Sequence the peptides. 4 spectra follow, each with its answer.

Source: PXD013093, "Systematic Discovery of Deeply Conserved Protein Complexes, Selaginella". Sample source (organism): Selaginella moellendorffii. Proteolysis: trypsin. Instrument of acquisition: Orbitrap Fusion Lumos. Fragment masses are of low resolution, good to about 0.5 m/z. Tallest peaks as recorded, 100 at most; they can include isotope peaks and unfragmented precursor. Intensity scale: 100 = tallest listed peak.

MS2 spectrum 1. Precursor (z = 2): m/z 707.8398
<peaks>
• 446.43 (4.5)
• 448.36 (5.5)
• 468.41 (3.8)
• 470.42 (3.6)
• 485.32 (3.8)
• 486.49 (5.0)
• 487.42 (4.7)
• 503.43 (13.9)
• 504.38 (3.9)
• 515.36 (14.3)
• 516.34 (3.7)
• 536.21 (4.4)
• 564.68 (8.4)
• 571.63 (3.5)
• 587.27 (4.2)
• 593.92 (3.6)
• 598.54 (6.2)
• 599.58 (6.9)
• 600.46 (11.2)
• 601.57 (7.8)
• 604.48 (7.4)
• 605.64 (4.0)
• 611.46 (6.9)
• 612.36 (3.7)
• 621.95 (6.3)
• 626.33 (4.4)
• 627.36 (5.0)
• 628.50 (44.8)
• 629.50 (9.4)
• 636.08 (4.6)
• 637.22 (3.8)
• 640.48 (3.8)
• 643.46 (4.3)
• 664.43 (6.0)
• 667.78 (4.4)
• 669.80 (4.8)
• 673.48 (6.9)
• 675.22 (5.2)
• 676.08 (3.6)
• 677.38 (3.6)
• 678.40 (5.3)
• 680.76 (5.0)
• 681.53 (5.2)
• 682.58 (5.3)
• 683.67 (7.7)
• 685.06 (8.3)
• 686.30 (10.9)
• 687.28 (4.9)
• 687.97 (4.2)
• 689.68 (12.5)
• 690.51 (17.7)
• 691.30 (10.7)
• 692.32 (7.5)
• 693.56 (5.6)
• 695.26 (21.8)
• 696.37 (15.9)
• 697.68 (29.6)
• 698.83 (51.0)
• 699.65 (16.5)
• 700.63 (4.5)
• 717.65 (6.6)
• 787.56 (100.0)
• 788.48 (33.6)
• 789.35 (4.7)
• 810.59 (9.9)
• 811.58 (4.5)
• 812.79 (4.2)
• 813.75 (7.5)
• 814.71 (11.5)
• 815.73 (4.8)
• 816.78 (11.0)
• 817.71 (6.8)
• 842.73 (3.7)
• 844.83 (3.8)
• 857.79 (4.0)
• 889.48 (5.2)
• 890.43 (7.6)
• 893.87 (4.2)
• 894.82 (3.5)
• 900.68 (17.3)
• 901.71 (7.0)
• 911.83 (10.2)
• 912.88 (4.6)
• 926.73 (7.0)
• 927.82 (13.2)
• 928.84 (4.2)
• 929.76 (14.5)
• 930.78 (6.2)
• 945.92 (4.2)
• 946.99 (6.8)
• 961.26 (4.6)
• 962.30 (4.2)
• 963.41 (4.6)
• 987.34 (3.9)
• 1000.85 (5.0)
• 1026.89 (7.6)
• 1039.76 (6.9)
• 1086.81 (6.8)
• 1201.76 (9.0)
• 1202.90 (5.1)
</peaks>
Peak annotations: 690.51: y6; 787.56: y7 +P; 900.68: y8 +I; 1201.76: y10 +DW; 515.36: b4; 628.50: b5 +I; 673.48: y6-NH3; 611.46: b5-NH3; 600.46: a5; 698.83: precursor-H2O++; 516.34: b4 iso1; 612.36: b5-NH3 iso1; 629.50: b5 iso1; 788.48: y7 iso1; 901.71: y8 iso1; 1202.90: y10 iso1
Proposed sequence: NVDWIPSQGENR 95%
Mods: none

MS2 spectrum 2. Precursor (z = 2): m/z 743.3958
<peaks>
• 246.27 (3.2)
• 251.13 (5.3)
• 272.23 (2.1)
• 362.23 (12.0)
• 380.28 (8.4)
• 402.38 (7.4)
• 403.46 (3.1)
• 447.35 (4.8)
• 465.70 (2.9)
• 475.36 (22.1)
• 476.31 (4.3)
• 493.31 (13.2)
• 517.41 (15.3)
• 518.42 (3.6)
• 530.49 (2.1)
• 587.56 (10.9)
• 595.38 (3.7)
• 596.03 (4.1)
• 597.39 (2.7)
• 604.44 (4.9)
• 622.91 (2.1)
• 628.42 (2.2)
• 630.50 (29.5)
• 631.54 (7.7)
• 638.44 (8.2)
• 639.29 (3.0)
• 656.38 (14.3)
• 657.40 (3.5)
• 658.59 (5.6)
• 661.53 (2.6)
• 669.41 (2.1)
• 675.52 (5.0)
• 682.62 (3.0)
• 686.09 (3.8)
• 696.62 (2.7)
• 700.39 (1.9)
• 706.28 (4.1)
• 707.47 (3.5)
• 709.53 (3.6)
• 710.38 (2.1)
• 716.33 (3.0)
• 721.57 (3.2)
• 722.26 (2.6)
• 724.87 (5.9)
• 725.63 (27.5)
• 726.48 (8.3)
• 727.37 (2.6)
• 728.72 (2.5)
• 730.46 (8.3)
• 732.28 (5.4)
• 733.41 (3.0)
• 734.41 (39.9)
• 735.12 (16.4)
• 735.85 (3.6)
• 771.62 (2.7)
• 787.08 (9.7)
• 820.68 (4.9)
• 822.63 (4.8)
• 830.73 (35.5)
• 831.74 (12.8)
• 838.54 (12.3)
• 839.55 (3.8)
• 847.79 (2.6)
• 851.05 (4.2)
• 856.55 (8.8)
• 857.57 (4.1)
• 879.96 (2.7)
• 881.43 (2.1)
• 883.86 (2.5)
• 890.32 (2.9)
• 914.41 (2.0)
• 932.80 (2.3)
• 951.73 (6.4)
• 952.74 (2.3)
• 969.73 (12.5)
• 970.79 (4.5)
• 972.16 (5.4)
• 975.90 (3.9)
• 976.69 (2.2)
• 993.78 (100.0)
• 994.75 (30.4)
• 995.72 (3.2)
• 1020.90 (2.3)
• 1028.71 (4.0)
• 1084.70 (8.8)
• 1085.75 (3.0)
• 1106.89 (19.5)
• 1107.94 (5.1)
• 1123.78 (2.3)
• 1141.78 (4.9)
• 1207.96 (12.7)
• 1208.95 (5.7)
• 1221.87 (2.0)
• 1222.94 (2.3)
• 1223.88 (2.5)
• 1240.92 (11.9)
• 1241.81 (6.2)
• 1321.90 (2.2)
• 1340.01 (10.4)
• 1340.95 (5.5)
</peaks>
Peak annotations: 246.27: y2 +VK; 402.38: y4 +GV; 517.41: y5 +D; 630.50: y6 +I; 830.73: y8 +SL; 993.78: y9 +Y; 1106.89: y10 +I; 1207.96: y11 +T; 380.28: b3 +DYT; 493.31: b4 +I; 656.38: b5 +Y; 856.55: b7 +SL; 969.73: b8 +I; 1084.70: b9 +D; 1141.78: b10 +G; 1240.92: b11 +V; 1340.01: b12 +V; 362.23: b3-H2O; 475.36: b4-H2O; 638.44: b5-H2O; 838.54: b7-H2O; 951.73: b8-H2O; 1123.78: b10-H2O; 1321.90: b12-H2O; 628.42: a5; 725.63: y7-H2O or b6-H2O; 734.41: precursor-H2O++; 476.31: b4-H2O iso1; 518.42: y5 iso1; 631.54: y6 iso1; 639.29: b5-H2O iso1; 657.40: b5 iso1; 831.74: y8 iso1; 839.55: b7-H2O iso1; 857.57: b7 iso1; 952.74: b8-H2O iso1; 970.79: b8 iso1; 994.75: y9 iso1; 1085.75: b9 iso1; 1107.94: y10 iso1; 1208.95: y11 iso1; 1241.81: b11 iso1; 1340.95: b12 iso1
Proposed sequence: DYTIYSLIDGVVK 99%
Mods: none

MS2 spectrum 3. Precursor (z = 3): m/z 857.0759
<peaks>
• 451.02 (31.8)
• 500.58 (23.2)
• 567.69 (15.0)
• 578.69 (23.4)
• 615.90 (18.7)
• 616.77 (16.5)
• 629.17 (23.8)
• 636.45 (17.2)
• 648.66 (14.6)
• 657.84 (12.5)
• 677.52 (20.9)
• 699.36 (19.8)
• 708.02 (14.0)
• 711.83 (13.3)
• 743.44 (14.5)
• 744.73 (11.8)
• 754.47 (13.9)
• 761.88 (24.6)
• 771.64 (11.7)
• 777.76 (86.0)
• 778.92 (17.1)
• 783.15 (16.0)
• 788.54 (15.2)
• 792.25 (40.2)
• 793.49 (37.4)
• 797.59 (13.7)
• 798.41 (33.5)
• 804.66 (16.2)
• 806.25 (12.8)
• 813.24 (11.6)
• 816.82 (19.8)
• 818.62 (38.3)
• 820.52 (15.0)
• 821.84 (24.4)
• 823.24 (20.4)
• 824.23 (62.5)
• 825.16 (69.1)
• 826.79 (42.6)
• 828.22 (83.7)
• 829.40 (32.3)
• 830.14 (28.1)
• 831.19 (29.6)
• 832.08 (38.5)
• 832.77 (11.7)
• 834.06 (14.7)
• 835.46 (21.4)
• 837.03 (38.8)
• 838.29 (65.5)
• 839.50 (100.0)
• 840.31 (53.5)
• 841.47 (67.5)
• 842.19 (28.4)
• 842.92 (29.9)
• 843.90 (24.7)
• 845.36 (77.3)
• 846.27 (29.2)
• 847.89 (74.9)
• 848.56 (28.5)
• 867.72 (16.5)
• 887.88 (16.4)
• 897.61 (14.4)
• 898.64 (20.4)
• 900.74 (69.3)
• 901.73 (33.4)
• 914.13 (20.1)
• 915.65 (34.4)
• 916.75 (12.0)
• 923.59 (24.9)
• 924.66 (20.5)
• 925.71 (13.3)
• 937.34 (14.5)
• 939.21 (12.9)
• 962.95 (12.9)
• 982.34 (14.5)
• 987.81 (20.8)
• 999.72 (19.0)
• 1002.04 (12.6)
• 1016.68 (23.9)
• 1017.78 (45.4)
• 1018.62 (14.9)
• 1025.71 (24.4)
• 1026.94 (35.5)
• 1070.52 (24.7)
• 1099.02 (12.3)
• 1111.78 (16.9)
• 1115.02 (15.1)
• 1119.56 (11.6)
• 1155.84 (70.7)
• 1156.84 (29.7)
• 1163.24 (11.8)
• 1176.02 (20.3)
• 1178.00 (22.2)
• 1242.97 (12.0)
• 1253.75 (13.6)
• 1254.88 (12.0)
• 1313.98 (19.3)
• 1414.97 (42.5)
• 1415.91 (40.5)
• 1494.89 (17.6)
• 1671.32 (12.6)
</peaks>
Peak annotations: 900.74: y9; 451.02: y9++; 987.81: y10 +S; 1155.84: y12 +PA; 578.69: y12++; 629.17: y13++ +T; 777.76: y16++ +PEA; 828.22: y17++ +T; 914.13: y19++ +AT; 1026.94: y21++ +PQ; 1070.52: y22++ +S; 1178.00: y25++ +GAS; 743.44: b8; 915.65: b10 +AT; 1016.68: b11 +T; 1242.97: b13 +PE; 1313.98: b14 +A; 1414.97: b15 +T; 708.02: b15++; 792.25: b17++ +PA; 797.59: b9-NH3; 897.61: b10-H2O; 898.64: b10-NH3; 999.72: b11-NH3; 648.66: b14-H2O++; 826.79: b18-H2O++; 901.73: y9 iso1; 916.75: b10 iso1; 1156.84: y12 iso1; 1415.91: b15 iso1
Proposed sequence: NTGASSPQATTPEATPASPGATNQQGK 90%
Mods: none | From protein: Uncharacterized protein (SELMODRAFT_442807, D8RWB4)

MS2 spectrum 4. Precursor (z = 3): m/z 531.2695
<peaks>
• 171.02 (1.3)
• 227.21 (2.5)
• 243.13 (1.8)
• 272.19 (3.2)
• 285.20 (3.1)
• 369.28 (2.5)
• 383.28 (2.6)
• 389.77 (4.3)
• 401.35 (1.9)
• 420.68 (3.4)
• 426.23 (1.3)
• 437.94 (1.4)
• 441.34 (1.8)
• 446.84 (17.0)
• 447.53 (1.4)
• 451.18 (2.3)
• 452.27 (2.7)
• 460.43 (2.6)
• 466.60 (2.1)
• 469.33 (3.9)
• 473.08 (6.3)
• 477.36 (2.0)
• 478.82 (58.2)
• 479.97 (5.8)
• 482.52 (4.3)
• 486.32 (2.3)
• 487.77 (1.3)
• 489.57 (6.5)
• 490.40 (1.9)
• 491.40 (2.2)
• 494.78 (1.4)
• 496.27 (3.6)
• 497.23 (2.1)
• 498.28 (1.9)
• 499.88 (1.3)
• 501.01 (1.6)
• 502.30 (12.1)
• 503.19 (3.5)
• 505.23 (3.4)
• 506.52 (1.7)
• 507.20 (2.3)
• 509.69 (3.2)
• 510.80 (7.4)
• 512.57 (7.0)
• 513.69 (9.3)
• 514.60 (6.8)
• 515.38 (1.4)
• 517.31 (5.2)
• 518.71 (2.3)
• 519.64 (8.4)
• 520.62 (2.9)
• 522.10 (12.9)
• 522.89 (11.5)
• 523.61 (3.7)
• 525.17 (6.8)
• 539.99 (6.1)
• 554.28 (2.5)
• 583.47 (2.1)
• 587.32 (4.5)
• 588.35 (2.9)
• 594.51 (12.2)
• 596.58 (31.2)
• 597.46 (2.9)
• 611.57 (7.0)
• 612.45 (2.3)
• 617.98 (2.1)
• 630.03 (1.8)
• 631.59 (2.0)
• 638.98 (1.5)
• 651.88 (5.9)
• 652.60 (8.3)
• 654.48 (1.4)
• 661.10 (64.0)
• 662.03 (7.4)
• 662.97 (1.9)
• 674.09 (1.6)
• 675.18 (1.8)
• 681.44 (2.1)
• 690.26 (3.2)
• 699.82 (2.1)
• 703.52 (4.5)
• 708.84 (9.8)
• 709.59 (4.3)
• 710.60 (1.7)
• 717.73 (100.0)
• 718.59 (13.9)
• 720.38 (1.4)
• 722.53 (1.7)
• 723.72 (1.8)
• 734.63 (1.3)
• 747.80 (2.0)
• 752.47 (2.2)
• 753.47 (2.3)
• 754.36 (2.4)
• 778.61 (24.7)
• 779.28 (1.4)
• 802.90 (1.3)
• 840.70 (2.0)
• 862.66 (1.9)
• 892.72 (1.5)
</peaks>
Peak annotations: 369.28: y3 +GHR; 554.28: y5 +GQ; 596.58: y11++; 661.10: y12++ +E; 717.73: y13++ +L; 478.82: y13+++; 502.30: y14+++ +A; 272.19: b3 +SAL; 752.47: b7; 519.64: b10++ +TQG
Proposed sequence: SALELTHTQGGQGHR 99%
Mods: none